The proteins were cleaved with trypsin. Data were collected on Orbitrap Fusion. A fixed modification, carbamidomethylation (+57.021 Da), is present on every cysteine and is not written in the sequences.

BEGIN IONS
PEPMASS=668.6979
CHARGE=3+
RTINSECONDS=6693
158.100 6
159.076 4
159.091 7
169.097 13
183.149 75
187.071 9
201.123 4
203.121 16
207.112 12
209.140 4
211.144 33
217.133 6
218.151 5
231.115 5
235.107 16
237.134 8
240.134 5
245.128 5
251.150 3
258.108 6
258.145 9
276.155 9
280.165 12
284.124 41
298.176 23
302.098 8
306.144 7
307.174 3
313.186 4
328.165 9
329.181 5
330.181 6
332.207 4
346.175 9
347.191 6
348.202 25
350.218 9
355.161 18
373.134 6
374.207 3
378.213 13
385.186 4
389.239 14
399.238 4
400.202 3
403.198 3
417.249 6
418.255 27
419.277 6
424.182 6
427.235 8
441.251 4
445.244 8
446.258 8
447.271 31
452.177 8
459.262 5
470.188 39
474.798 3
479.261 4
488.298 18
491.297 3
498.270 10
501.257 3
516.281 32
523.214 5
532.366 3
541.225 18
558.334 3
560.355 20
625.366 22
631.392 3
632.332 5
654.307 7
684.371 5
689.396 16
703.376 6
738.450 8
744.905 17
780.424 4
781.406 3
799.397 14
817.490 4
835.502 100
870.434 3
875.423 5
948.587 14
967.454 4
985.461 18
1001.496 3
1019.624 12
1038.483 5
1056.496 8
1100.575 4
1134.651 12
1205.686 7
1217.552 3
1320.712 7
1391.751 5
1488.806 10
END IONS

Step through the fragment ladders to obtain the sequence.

The precursor m/z of 668.6979 at charge 3+ translates to a neutral mass of 2003.072 Da.

y series, read from the C-terminus, beginning at water plus a proton (19.018):
y2 276.155: +257.137 = possibly E + K, or R + T (order not shown)
y3 389.239: +113.084 = L/I
y5 625.366: +236.127 = possibly H + V (order not shown)
y6 738.450: +113.084 = L/I
y7 835.502: +97.052 = P
y8 948.587: +113.085 = L/I
y9 1019.624: +71.037 = A
y10 1134.651: +115.027 = D
y11 1205.686: +71.035 = A
y12 1320.712: +115.026 = D
y13 1391.751: +71.039 = A
y14 1488.806: +97.055 = P
Intact peptide (MH+) less the final y ion: 515.27 = residues left unassigned

The b ladder begins at 1.007 (a proton) and is read from the N-terminus:
b2 211.144: +210.137 = possibly L/I + P (order not shown)
b3 298.176: +87.032 = S
b4 445.244: +147.068 = F
b5 516.281: +71.037 = A
b7 684.371: +168.090 = possibly A + P (order not shown)
b8 799.397: +115.026 = D
b9 870.434: +71.037 = A
b10 985.461: +115.027 = D
b11 1056.496: +71.035 = A

Combined: {210.137}SFAPADADALPL{236.127}L{257.137}. These steps give only the mass of each gap. L stands for leucine or isoleucine, which have the same mass.

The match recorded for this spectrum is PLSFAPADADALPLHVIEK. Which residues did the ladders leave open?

PL weighs 210.137, for the gap of 210.137.
HV weighs 236.127, for the gap of 236.127.
EK weighs 257.138, for the gap of 257.137.
The whole peptide comes to 2003.073 Da, against 2003.072 measured.

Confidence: 0.99
Marked peaks: 276.155 -> y2 | 389.239 -> y3 | 625.366 -> y5 | 313.186 -> y5 2+ | 738.450 -> y6 | 835.502 -> y7 | 418.255 -> y7 2+ | 948.587 -> y8 | 474.798 -> y8 2+ | 1019.624 -> y9 | 1134.651 -> y10 | 1205.686 -> y11 | 1320.712 -> y12 | 1391.751 -> y13 | 1488.806 -> y14 | 744.905 -> y14 2+ | 780.424 -> y15 2+ | 211.144 -> b2 | 298.176 -> b3 | 445.244 -> b4 | 516.281 -> b5 | 684.371 -> b7 | 799.397 -> b8 | 870.434 -> b9 | 985.461 -> b10 | 1056.496 -> b11 | 258.145 -> y2-H2O | 817.490 -> y7-H2O | 280.165 -> b3-H2O | 427.235 -> b4-H2O | 498.270 -> b5-H2O | 967.454 -> b10-H2O | 1038.483 -> b11-H2O | 183.149 -> a2 | 417.249 -> a4 | 159.076 -> int. AD-CO | 169.097 -> int. AP | 187.071 -> int. AD | 201.123 -> int. LS | 207.112 -> int. SF-CO | 209.140 -> int. HV-CO | 235.107 -> int. SF | 237.134 -> int. HV | 240.134 -> int. APA | 251.150 -> int. LH | 258.108 -> int. ADA | 284.124 -> int. PAD | 302.098 -> int. DAD | 306.144 -> int. SFA | 348.202 -> int. PLH | 350.218 -> int. LHV | 355.161 -> int. APAD | 373.134 -> int. ADAD | 403.198 -> int. SFAP | 447.271 -> int. PLHV | 470.188 -> int. PADAD | 479.261 -> int. HVIE | 541.225 -> int. PADADA | 560.355 -> int. PLHVI | 689.396 -> int. PLHVIE
Probably co-isolated: MVPFTIVNGGNGDAWVEAK/3 at m/z 669.00, with 218.151 -> y2 | 231.115 -> b2 | 347.191 -> y3 | 446.258 -> y4 | 703.376 -> y6 | 875.423 -> y8 | 1217.552 -> y12